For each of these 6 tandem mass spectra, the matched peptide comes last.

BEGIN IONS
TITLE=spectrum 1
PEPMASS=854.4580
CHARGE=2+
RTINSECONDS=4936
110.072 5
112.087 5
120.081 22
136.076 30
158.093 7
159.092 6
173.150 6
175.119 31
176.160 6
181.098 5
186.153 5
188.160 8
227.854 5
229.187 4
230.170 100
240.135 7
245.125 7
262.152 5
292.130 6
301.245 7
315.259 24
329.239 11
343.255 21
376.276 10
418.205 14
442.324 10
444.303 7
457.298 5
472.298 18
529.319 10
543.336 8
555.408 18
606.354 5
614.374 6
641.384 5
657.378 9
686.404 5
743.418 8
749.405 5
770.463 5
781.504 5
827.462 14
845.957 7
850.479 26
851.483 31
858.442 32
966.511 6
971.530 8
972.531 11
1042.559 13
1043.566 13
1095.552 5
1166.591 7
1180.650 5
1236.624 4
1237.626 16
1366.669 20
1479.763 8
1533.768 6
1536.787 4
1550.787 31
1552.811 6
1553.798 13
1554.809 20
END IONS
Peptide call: (tmt)-IEAAEDIAYQLSR
Chance of being right: 0.99
Elemental formula: C72[13C]4H123N18[15N]O25
Taxon: Drosophila melanogaster
Order not fixed by the main ion series: Y9-L11
Peaks accounted for:
  175.119 y1
  262.152 y2
  850.479 y7
  1236.624 y11
  343.255 b1
  472.298 b2
  543.336 b3
  614.374 b4
  743.418 b5
  858.442 b6
  971.530 b7
  1042.559 b8
  158.093 y1-NH3
  245.125 y2-NH3
  315.259 a1
  444.303 a2
  112.087 R-NH3 immonium
  136.076 Y immonium
  230.170 intact tag
  1043.566 b8+i

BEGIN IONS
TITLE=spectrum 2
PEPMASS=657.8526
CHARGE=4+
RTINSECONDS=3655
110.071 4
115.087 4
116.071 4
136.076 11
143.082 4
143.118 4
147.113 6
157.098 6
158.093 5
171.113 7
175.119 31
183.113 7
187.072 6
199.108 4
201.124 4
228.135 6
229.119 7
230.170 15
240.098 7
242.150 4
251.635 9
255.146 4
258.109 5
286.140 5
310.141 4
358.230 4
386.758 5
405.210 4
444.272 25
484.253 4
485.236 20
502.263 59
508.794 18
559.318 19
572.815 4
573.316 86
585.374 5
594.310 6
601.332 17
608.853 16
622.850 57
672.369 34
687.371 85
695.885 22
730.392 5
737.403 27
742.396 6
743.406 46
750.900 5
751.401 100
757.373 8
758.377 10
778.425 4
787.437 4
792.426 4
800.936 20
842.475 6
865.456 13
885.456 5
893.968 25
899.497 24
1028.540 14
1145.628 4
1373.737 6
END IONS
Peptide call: (tmt)-QGK(tmt)DEEVEQVEGVAAVPTER
Chance of being right: 0.99
Elemental formula: C106[13C]8H188N28[15N]2O40
Taxon: Drosophila melanogaster
Order not fixed by the main ion series: G2-K3, T18-E19
Peaks accounted for:
  175.119 y1
  405.210 y3
  502.263 y4
  251.635 y4²⁺
  601.332 y5
  672.369 y6
  743.406 y7
  842.475 y8
  899.497 y9
  1028.540 y10
  742.396 y14²⁺
  358.230 b1
  386.758 b3²⁺
  444.272 b4²⁺
  508.794 b5²⁺
  1145.628 b6
  573.316 b6²⁺
  622.850 b7²⁺
  1373.737 b8
  687.371 b8²⁺
  751.401 b9²⁺
  800.936 b10²⁺
  865.456 b11²⁺
  893.968 b12²⁺
  158.093 y1-NH3
  484.253 y4-H2O
  485.236 y4-NH3
  792.426 b10-NH3²⁺
  885.456 b12-NH3²⁺
  115.087 AA-CO internal
  143.082 AA internal
  143.118 VA-CO internal
  157.098 GV internal
  171.113 VA internal
  187.072 EG internal
  199.108 PT internal
  201.124 EV-CO internal
  228.135 QV internal
  229.119 EV internal
  240.098 EQ-H2O internal
  242.150 VAA internal
  258.109 EQ internal
  286.140 VEG internal
  230.170 intact tag

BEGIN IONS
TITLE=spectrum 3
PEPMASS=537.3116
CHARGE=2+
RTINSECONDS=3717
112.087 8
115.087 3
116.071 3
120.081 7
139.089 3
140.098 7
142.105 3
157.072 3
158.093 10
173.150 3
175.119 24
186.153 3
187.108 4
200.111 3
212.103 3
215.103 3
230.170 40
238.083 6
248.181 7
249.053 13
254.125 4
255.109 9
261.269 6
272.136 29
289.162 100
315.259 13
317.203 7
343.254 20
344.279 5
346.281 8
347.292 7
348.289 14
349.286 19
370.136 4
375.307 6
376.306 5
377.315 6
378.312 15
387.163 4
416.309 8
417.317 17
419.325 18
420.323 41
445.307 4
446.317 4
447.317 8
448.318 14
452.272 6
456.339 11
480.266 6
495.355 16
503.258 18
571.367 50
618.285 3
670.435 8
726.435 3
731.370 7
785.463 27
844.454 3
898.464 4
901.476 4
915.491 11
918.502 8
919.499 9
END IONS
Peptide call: (tmt)-LLDVDNR
Chance of being right: 0.99
Elemental formula: C43[13C]4H81N12[15N]O15
Order not fixed by the main ion series: none
Peaks accounted for:
  175.119 y1
  289.162 y2
  503.258 y4
  618.285 y5
  731.370 y6
  343.254 b1
  456.339 b2
  571.367 b3
  670.435 b4
  785.463 b5
  158.093 y1-NH3
  272.136 y2-NH3
  387.163 y3-NH3
  315.259 a1
  187.108 DV-CO internal
  215.103 DV internal
  112.087 R-NH3 immonium
  230.170 intact tag

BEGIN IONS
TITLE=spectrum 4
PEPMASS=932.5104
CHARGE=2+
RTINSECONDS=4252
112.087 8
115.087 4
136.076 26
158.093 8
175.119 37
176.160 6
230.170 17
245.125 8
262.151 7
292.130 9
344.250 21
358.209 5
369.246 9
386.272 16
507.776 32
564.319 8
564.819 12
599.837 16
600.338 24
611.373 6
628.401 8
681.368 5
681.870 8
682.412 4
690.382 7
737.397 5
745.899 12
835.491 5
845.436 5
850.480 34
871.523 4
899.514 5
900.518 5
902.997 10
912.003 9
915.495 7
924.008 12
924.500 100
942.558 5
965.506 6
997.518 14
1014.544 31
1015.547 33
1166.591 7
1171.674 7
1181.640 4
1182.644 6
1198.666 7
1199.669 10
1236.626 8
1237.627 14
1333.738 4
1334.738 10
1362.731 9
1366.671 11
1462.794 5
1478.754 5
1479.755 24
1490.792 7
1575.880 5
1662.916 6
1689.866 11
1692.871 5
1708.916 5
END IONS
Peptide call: (tmt)-RIEAAEDIAYQLSR
Chance of being right: 0.99
Elemental formula: C78[13C]4H135N22[15N]O26
Taxon: Drosophila melanogaster
Order not fixed by the main ion series: I2-E3, A4-E6, Q11-L12
Peaks accounted for:
  175.119 y1
  262.151 y2
  737.397 y6
  850.480 y7
  965.506 y8
  1236.626 y11
  1478.754 y13
  386.272 b1
  628.401 b3
  899.514 b6
  1014.544 b7
  507.776 b7²⁺
  564.319 b8²⁺
  1198.666 b9
  599.837 b9²⁺
  681.368 b10²⁺
  158.093 y1-NH3
  245.125 y2-NH3
  358.209 y3-NH3
  611.373 b3-NH3
  682.412 b4-NH3
  997.518 b7-NH3
  1181.640 b9-NH3
  871.523 a6
  924.008 parent-NH3²⁺
  292.130 YQ internal
  112.087 R-NH3 immonium
  136.076 Y immonium
  230.170 intact tag
  681.870 b10²⁺+i
  900.518 b6+i
  1015.547 b7+i
  1182.644 b9-NH3+i
  1199.669 b9+i

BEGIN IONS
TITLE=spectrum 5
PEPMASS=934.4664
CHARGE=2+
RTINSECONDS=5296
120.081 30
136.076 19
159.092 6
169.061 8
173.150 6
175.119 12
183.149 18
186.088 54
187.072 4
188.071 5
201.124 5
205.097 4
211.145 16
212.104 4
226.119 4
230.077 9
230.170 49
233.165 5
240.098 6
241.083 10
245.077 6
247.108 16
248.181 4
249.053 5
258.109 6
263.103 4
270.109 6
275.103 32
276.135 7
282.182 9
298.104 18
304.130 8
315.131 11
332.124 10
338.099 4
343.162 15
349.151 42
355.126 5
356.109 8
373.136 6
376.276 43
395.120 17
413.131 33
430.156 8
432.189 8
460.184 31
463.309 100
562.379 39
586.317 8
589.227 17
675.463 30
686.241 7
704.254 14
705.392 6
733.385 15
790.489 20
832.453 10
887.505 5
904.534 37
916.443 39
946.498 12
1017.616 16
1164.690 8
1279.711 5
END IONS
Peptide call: (tmt)-QNGGFVNYDGTPLAW
Chance of being right: 0.90
Elemental formula: C83[13C]4H123N20[15N]O25
Taxon: Drosophila melanogaster
Order not fixed by the main ion series: Q1-G4, Y8-L13
Peaks accounted for:
  205.097 y1
  276.135 y2
  586.317 b4
  733.385 b5
  832.453 b6
  946.498 b7
  705.392 a5
  120.081 F immonium
  136.076 Y immonium
  159.092 W immonium
  230.170 intact tag

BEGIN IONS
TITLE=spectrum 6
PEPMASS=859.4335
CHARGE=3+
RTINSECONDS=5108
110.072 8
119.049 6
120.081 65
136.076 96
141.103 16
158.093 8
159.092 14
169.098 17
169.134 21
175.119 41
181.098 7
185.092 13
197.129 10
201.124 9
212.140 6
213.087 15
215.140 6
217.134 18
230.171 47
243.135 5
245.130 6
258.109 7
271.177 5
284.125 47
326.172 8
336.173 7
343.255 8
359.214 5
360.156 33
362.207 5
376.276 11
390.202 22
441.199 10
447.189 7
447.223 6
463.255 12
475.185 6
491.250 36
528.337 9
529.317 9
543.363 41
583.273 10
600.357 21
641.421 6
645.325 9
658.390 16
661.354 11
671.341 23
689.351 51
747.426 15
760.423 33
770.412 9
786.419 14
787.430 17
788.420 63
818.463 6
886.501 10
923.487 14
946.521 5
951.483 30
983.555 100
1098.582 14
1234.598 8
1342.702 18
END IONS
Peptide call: (tmt)-C(cam)TPTVYPADPFDPVEDAAILR
Chance of being right: 0.99
Elemental formula: C113[13C]4H179N26[15N]O36S
Taxon: Drosophila melanogaster
Order not fixed by the main ion series: P3-T4, P7-D9, P10-F11, A17-L20
Peaks accounted for:
  175.119 y1
  543.363 y5
  658.390 y6
  787.430 y7
  886.501 y8
  983.555 y9
  1098.582 y10
  1342.702 y12
  390.202 b1
  491.250 b2
  689.351 b4
  788.420 b5
  951.483 b6
  1234.598 b9
  158.093 y1-NH3
  271.177 y2-NH3
  671.341 b4-H2O
  770.412 b5-H2O
  362.207 a1
  463.255 a2
  661.354 a4
  760.423 a5
  923.487 a6
  141.103 PA-CO internal
  169.098 PA internal
  169.134 PV-CO internal
  185.092 DP-CO internal
  197.129 PV internal
  201.124 TV internal
  213.087 DP internal
  217.134 PF-CO internal
  245.130 PF internal
  258.109 DAA internal
  284.125 PAD internal
  326.172 PVE internal
  360.156 DPF internal
  441.199 DPVE internal
  447.189 YPAD internal
  475.185 DPFD internal
  583.273 PVEDAA internal
  120.081 F immonium
  136.076 Y immonium
  230.171 intact tag

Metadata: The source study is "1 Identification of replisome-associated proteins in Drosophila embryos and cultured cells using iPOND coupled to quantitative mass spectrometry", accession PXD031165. The sample was taken from Drosophila melanogaster. EdU pulse (about 10 min) or thymidine chase (30 min), formaldehyde fixation, click biotinylation, streptavidin capture; trypsin digestion, TMT10plex labelling, MudPIT LC-MS/MS on Exploris 480 (embryos) or Q Exactive HF (S2 cells), Proteome Discoverer search results. The sample: extract: iPOND streptavidin pull-down of EdU-labelled nascent chromatin; multiplexed conditions: EdU pulse and thymidine chase replicates. Digestion was done with trypsin. Peptides were fragmented with HCD.